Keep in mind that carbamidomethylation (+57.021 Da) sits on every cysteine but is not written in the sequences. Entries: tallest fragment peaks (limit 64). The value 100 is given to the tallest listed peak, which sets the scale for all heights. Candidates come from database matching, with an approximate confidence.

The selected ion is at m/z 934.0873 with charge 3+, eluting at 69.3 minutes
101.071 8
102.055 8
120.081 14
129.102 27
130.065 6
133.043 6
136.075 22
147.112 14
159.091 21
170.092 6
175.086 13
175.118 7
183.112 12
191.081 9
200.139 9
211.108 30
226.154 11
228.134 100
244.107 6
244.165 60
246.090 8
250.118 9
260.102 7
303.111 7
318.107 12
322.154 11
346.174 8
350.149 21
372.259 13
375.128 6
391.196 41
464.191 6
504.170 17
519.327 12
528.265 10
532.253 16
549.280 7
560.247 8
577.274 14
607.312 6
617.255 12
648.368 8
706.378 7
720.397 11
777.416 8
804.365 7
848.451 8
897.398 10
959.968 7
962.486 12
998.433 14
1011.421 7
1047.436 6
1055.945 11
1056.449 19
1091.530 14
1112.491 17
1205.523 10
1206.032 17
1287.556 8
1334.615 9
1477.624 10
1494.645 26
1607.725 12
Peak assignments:
ion	m/z
b_2	228.13
y_2	244.17
b_3	391.20
b_2-NH3	211.11
y_1-H2O	129.10
y_12	1494.65
Imm-Y	136.08
Imm-W	159.09
YW internal	350.15
y_17^2+i	1056.45
y_19^2+i	1206.03
y_18^2	1112.49
DW(ox)GE internal	504.17
y_9	1091.53
b_4	577.27
Imm-F	120.08
y_16^2	998.43
y_1	147.11
y_3	372.26
y_4	519.33
y_8	962.49
y_13	1607.73
DW(ox) internal	318.11
y_17^2	1055.95
YW-CO internal	322.15
y_2-H2O	226.15
y_19^2	1205.52
y_15^2	897.40
y_12-NH3	1477.62
a_2	200.14
y_11	1334.62
y_7	848.45
y_5	648.37
Imm-E	102.06
y_6	777.42
b_4-NH3	560.25
a_4	549.28
W(ox)G internal	260.10
y_13^2	804.37
Imm-C(cam)	133.04
NYW internal	464.19
y_17-NH3^2	1047.44
DW(ox)G internal	375.13
Best match: LNYWLDW(ox)GEICNEENAEEFKPK (confidence 0.90)
Modifications: oxidation on W7; Molecular formula: C126H178N30O41S; Theoretical neutral mass: 2799.2486 Da; Explained intensity: 79%; Bond coverage: 18 of 21; Protein match: Failed axon connections homolog (LOC116292858, A0A6P8HM51); Order taken from the database: L1-N2, G8-E9, N12-E13

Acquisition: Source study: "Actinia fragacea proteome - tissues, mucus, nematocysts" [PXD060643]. The sample originates from Actinia fragacea. Recorded for this sample: material: nematocysts; extract: SDT buffer protein extract, trypsin digest. Enzyme: trypsin. The mass spectrometer used for acquisition was Q Exactive HF.